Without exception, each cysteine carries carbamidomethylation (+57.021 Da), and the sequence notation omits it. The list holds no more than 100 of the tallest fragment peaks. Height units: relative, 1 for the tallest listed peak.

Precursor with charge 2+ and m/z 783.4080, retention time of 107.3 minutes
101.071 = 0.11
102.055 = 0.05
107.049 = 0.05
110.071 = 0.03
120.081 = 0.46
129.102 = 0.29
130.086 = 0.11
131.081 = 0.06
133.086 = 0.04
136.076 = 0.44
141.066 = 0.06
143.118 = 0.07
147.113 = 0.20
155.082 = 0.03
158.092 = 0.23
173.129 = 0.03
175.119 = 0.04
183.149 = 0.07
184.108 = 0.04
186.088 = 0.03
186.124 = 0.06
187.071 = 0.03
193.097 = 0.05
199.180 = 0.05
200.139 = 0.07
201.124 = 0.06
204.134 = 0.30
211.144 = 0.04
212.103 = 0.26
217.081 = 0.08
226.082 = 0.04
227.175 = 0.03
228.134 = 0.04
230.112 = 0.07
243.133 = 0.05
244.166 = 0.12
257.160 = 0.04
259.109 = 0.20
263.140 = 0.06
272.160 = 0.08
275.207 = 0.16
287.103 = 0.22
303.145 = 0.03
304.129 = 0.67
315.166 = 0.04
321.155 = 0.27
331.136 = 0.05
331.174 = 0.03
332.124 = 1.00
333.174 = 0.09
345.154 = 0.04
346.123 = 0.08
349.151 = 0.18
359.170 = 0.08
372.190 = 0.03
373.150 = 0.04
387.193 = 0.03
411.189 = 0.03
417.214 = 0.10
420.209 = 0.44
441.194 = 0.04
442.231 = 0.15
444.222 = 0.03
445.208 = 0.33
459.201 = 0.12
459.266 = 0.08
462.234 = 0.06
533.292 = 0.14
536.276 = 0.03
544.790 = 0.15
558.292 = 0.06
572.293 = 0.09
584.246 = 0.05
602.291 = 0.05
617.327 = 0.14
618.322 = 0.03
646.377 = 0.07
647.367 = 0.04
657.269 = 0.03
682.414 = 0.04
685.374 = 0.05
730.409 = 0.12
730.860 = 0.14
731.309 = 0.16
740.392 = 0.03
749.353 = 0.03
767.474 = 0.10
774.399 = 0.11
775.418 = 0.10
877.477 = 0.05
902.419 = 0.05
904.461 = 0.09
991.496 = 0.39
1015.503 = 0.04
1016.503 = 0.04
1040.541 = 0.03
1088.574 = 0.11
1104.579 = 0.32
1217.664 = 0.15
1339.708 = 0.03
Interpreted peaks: no ion series assigned
Proposed peptide: no reliable match
Observed mass: 1564.801 Da

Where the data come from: The sample analysed here came from Homo sapiens. Conditions of this sample: material: skin stratum corneum (tape strip); clinical group: actinic keratosis lesion. The proteins underwent trypsin digestion. Setup: Q Exactive, HCD.